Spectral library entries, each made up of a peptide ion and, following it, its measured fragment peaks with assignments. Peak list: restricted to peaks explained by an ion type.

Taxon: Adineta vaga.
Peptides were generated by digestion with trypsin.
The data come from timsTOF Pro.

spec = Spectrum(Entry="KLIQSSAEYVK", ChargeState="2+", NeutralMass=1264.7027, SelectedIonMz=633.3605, m_z=np.array([246.1824, 288.1213, 327.2774, 337.2567, 338.2430, 355.2697, 364.7227, 409.2444, 466.3036, 483.3281, 538.2867, 609.3232, 696.3585, 728.4337, 783.3885, 840.4453, 857.4718, 911.4479, 1002.5187, 1020.5344, 1024.5300, 1119.6003, 1137.6138, 1265.7139]), height=np.array([2, 3, 3, 2, 2, 4, 2, 6, 4, 3, 4, 2, 6, 4, 17, 2, 22, 24, 3, 8, 30, 6, 10, 100]), ion=["y2", "int. SAE", "a3", "b3-H2O", "b3-NH3", "b3", "b7 2+", "y3", "b4-NH3", "b4", "y4", "y5", "y6", "b7", "y7", "b8-NH3", "b8", "y8", "b9-H2O", "b9", "y9", "b10", "y10", "p"])
Estimated probability: 99%

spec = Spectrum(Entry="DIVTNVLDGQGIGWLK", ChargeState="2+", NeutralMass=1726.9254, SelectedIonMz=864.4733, m_z=np.array([229.1193, 260.1952, 315.1657, 328.1876, 411.2250, 414.2360, 428.2520, 429.2358, 446.2768, 503.2993, 525.2683, 526.2532, 543.2766, 593.3340, 614.3497, 616.3828, 642.3463, 673.4025, 738.4053, 750.4161, 755.4333, 784.4335, 801.4647, 852.4413, 858.4838, 870.4567, 955.4884, 973.5100, 1068.5864, 1086.5957, 1112.5564, 1185.6614, 1299.7029, 1400.7526]), height=np.array([13, 8, 5, 18, 12, 4, 8, 16, 10, 40, 27, 12, 22, 5, 7, 8, 76, 39, 12, 5, 8, 5, 14, 6, 52, 8, 6, 65, 5, 100, 6, 31, 20, 46]), ion=["b2", "y2", "int. VTN", "b3", "b4-H2O", "int. VTNV", "int. IVTN", "b4", "y3", "y4", "b5-H2O", "b5-NH3", "b5", "y11 2+", "a6", "y5", "b6", "y6", "b7-NH3", "y14 2+", "b7", "y7-NH3", "y7", "b8-H2O", "y8", "b8", "y9-H2O", "y9", "y10-H2O", "y10", "b11", "y11", "y12", "y13"])
Estimated probability: 99%

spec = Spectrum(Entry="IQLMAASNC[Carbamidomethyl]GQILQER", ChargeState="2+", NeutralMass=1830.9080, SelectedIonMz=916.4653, m_z=np.array([242.1507, 355.2342, 432.2191, 486.2764, 545.3013, 557.3143, 628.3486, 843.4720, 1117.5243, 1204.5735, 1346.6444, 1477.6837, 1590.7721, 1718.8344]), height=np.array([47, 70, 67, 48, 84, 90, 95, 67, 32, 44, 68, 64, 100, 92]), ion=["b2", "b3", "y3", "b4", "y4", "b5", "b6", "y7", "y9", "y10", "y12", "y13", "y14", "y15"])
Estimated probability: 99%

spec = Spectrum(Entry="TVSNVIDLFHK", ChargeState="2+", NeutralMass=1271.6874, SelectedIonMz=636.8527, m_z=np.array([284.1700, 301.1526, 384.1894, 402.1986, 431.2415, 501.2700, 544.3252, 659.3518, 754.4294, 772.4371, 871.5029, 985.5508, 1054.5643, 1072.5818]), height=np.array([15, 6, 9, 10, 20, 12, 21, 42, 6, 65, 35, 15, 21, 100]), ion=["y2", "int. VSN", "b4-H2O", "b4", "y3", "b5", "y4", "y5", "y6-H2O", "y6", "y7", "y8", "y9-H2O", "y9"])
Estimated probability: 99%

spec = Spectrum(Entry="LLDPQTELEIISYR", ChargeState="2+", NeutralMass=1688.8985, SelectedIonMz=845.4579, m_z=np.array([342.2041, 425.2142, 538.3005, 567.3188, 651.3853, 665.8522, 668.3566, 762.4219, 780.4234, 797.4131, 893.5120, 1022.5494, 1039.5271, 1123.5994, 1233.6521, 1251.6517, 1331.6982, 1348.7125, 1445.7268, 1463.7382, 1689.9047]), height=np.array([7, 12, 14, 3, 12, 9, 4, 7, 14, 6, 15, 8, 6, 20, 5, 4, 11, 100, 5, 22, 35]), ion=["b3", "y3", "y4", "b5", "y5", "y11-H2O 2+", "b6", "y6-H2O", "y6", "b7", "y7", "y8", "b9", "y9", "y10-H2O", "y10", "y11-NH3", "y11", "y12-H2O", "y12", "p"])
Estimated probability: 99%